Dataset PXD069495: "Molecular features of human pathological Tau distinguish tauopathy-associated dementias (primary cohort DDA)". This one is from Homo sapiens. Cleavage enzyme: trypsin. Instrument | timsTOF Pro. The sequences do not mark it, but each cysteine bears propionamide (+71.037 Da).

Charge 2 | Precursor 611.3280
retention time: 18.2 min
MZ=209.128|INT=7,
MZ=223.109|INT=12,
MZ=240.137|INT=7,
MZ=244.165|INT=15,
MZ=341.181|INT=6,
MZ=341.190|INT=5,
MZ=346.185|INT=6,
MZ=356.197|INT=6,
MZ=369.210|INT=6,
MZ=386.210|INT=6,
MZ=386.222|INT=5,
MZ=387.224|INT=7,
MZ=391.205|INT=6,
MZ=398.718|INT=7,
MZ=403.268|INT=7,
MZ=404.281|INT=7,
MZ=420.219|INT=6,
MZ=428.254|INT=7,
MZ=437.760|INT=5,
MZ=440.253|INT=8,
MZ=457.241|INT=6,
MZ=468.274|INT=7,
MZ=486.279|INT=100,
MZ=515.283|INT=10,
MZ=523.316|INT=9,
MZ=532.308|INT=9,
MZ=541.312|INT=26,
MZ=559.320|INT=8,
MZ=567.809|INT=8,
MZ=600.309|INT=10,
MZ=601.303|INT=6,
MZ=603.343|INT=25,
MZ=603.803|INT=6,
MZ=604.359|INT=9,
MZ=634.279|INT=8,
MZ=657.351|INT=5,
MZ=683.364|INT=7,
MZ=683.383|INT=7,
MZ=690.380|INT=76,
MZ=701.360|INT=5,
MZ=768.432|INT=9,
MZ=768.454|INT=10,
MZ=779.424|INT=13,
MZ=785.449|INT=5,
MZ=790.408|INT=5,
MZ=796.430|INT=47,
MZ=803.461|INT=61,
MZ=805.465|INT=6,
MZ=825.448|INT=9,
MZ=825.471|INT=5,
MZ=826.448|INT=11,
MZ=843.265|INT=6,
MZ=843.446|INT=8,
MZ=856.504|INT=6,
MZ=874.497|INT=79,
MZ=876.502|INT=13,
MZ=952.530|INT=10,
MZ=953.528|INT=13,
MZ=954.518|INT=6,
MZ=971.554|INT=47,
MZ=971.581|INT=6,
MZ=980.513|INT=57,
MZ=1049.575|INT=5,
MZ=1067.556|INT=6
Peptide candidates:
* SYPALSAEQKK - confident, 99%
Modifications: none
Formula: C54H88N14O18
Cleavages seen: 8 of 10
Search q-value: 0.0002
Protein: Fructose-bisphosphate aldolase C (ALDOC, P09972)
Residues: 4-14
Neutral mass: 1220.641 Da
Order taken from the database: Q9-K11
Fragment matches:
MZ=209.128|INT=7 ?,
MZ=223.109|INT=12 a2,
MZ=240.137|INT=7 ?,
MZ=244.165|INT=15 ?,
MZ=341.181|INT=6 ?,
MZ=341.190|INT=5 ?,
MZ=346.185|INT=6 ?,
MZ=356.197|INT=6 ?,
MZ=369.210|INT=6 internal-PALS,
MZ=386.210|INT=6 ?,
MZ=386.222|INT=5 ?,
MZ=387.224|INT=7 ?,
MZ=391.205|INT=6 ?,
MZ=398.718|INT=7 ?,
MZ=403.268|INT=7 y3,
MZ=404.281|INT=7 ?,
MZ=420.219|INT=6 ?,
MZ=428.254|INT=7 ?,
MZ=437.760|INT=5 y8^2+,
MZ=440.253|INT=8 internal-PALSA,
MZ=457.241|INT=6 internal-AEQK,
MZ=468.274|INT=7 ?,
MZ=486.279|INT=100 y9^2+,
MZ=515.283|INT=10 y4-NH3,
MZ=523.316|INT=9 ?,
MZ=532.308|INT=9 y4,
MZ=541.312|INT=26 ?,
MZ=559.320|INT=8 ?,
MZ=567.809|INT=8 y10^2+,
MZ=600.309|INT=10 ?,
MZ=601.303|INT=6 b6-H2O,
MZ=603.343|INT=25 y5,
MZ=603.803|INT=6 ?,
MZ=604.359|INT=9 ?,
MZ=634.279|INT=8 ?,
MZ=657.351|INT=5 ?,
MZ=683.364|INT=7 ?,
MZ=683.383|INT=7 ?,
MZ=690.380|INT=76 y6,
MZ=701.360|INT=5 ?,
MZ=768.432|INT=9 ?,
MZ=768.454|INT=10 ?,
MZ=779.424|INT=13 ?,
MZ=785.449|INT=5 y7-H2O,
MZ=790.408|INT=5 ?,
MZ=796.430|INT=47 ?,
MZ=803.461|INT=61 y7,
MZ=805.465|INT=6 ?,
MZ=825.448|INT=9 ?,
MZ=825.471|INT=5 ?,
MZ=826.448|INT=11 ?,
MZ=843.265|INT=6 ?,
MZ=843.446|INT=8 ?,
MZ=856.504|INT=6 y8-H2O,
MZ=874.497|INT=79 y8,
MZ=876.502|INT=13 ?,
MZ=952.530|INT=10 ?,
MZ=953.528|INT=13 y9-H2O,
MZ=954.518|INT=6 y9-NH3,
MZ=971.554|INT=47 y9,
MZ=971.581|INT=6 ?,
MZ=980.513|INT=57 ?,
MZ=1049.575|INT=5 ?,
MZ=1067.556|INT=6 ?